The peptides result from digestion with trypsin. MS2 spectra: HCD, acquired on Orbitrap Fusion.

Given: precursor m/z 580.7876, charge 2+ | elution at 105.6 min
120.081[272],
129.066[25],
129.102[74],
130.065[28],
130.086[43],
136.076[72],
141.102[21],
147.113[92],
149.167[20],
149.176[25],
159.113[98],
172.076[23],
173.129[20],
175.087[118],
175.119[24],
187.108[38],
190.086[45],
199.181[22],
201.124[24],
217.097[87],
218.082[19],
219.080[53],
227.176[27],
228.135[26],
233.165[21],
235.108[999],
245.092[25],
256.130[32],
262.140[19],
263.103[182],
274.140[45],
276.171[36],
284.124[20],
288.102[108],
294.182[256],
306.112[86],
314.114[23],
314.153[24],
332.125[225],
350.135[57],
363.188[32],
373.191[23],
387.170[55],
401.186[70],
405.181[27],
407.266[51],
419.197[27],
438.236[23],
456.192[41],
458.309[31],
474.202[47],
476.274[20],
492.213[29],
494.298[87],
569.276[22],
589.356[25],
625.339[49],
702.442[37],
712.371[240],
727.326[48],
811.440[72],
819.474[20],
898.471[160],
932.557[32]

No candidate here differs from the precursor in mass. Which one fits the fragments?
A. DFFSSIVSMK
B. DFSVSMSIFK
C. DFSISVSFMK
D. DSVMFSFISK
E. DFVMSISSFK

B, namely DFSVSMSIFK.

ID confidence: very high, 99%
Ions assigned: y1 = 147.113; y2 = 294.182; y3 = 407.266; y4 = 494.298; y5 = 625.339; y6 = 712.371; y7 = 811.440; y8 = 898.471; b2 = 263.103; b3 = 350.135; y1-H2O = 129.102; y1-NH3 = 130.086; y2-H2O = 276.171; b2-H2O = 245.092; b3-H2O = 332.125; a2 = 235.108; internal-SV-CO = 159.113; internal-SI-CO = 173.129; internal-SV = 187.108; internal-SI = 201.124; internal-SM = 219.080; internal-SVS-H2O = 256.130; internal-SVS = 274.140; internal-SMS-H2O = 288.102; internal-SMS = 306.112; internal-SVSM = 405.181; internal-SMSI = 419.197; F immonium = 120.081